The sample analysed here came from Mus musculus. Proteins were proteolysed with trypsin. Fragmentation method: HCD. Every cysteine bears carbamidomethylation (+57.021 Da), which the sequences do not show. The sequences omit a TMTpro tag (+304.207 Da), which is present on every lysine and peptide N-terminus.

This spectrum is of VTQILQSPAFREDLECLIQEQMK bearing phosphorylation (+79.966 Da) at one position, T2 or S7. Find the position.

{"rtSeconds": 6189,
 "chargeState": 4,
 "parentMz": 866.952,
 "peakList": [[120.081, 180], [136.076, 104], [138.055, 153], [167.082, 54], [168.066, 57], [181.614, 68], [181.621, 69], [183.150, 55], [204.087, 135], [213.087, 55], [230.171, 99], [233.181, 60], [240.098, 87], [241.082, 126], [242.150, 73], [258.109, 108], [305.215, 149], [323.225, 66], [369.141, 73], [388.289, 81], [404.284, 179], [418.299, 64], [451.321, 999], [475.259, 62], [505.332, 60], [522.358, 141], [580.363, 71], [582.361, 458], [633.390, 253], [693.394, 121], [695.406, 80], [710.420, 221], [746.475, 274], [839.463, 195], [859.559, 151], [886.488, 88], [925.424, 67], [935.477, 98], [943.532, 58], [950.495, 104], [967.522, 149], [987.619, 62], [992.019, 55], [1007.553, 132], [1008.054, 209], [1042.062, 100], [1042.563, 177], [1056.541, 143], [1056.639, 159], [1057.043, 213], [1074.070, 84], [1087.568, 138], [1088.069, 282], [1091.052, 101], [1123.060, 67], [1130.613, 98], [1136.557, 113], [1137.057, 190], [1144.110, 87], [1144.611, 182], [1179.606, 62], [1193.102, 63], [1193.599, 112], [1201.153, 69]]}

On the basis of b3 at 633.390, b4 at 746.475 and b5 at 859.559, the site that fits is S7, not T2. The position is S7, as in VTQILQS[+79.9663]PAFREDLECLIQEQMK.

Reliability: firm, 99%
Explained peaks:
m/z 451.321: y1
m/z 582.361: y2
m/z 1088.069: b16-H3PO4++ isotope
m/z 746.475: b4
m/z 633.390: b3
m/z 710.420: y3
m/z 1057.043: b15++ isotope
m/z 1008.054: b15-H3PO4++ isotope
m/z 839.463: y4
m/z 1137.057: b16++ isotope
m/z 1144.611: b17-H3PO4++ isotope
m/z 120.081: imm(F)
m/z 404.284: b1
m/z 1056.639: b7-H3PO4
m/z 859.559: b5
m/z 967.522: y5
m/z 305.215: intact tag
m/z 1056.541: b15++
m/z 1087.568: b16-H3PO4++
m/z 1007.553: b15-H3PO4++
m/z 693.394: y3-NH3
m/z 1136.557: b16++
m/z 1193.599: b17++ isotope
m/z 258.109: int(QE)
m/z 950.495: y5-NH3
m/z 935.477: b13++
m/z 886.488: b13-H3PO4++
m/z 1144.110: b17-H3PO4++
m/z 240.098: int(QE-H2O)
m/z 242.150: int(QI)
m/z 1193.102: b17++
m/z 987.619: b6
m/z 475.259: y5-H2O++
m/z 505.332: b2
m/z 992.019: b14++